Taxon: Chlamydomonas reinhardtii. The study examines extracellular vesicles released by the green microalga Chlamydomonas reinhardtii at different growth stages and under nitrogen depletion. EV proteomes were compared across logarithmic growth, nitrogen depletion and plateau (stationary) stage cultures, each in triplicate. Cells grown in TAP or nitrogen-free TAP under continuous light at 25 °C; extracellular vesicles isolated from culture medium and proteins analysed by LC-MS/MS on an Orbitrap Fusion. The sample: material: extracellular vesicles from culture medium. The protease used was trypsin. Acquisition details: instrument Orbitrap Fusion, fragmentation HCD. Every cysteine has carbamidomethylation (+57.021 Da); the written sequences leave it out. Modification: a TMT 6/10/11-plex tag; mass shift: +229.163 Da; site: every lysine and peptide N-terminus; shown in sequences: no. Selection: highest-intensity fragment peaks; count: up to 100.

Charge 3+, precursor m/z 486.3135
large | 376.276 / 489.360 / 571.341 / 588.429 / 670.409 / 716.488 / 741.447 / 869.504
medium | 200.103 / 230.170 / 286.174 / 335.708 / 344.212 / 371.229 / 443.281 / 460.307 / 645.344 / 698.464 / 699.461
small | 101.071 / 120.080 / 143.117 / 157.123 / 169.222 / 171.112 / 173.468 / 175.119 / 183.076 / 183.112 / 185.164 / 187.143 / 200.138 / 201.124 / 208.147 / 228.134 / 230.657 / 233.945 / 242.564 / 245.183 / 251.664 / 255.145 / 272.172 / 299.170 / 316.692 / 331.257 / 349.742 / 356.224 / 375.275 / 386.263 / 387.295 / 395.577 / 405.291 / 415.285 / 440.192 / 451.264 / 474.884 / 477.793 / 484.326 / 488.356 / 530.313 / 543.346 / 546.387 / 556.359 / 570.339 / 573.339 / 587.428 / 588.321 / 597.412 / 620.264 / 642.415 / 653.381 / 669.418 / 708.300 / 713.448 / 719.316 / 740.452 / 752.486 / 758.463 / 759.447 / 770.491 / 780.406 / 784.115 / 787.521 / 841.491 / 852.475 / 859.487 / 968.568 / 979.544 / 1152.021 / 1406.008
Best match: NVQVAQVLK, probability 0.99
Calculated monoisotopic mass: 1455.9179 Da
Precursor mass error: +0.5 ppm
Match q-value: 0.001
Protein match: Chitin-binding type-2 domain-containing protein (CHLRE_08g363100v5, A0A2K3DGN6)
Residues: 652-660
Ion assignments:
Imm-Q: 101.071
internal VA-CO: 143.117
internal VA: 171.112
internal AQ: 200.103
internal VQ-CO: 200.138
internal VQ: 228.134
cleaved tag: 230.170
y2²⁺: 245.183
internal QVA: 299.170
b1: 344.212
y1: 376.276
a2: 415.285
b2: 443.281
y2: 489.360
a3: 543.346
b3: 571.341
y3: 588.429
a4: 642.415
b4-NH3: 653.381
b4: 670.409
y4-NH3: 699.461
a5: 713.448
y4: 716.488
b5: 741.447
y5-NH3: 770.491
y5: 787.521
b6-NH3: 852.475
b6: 869.504
b7: 968.568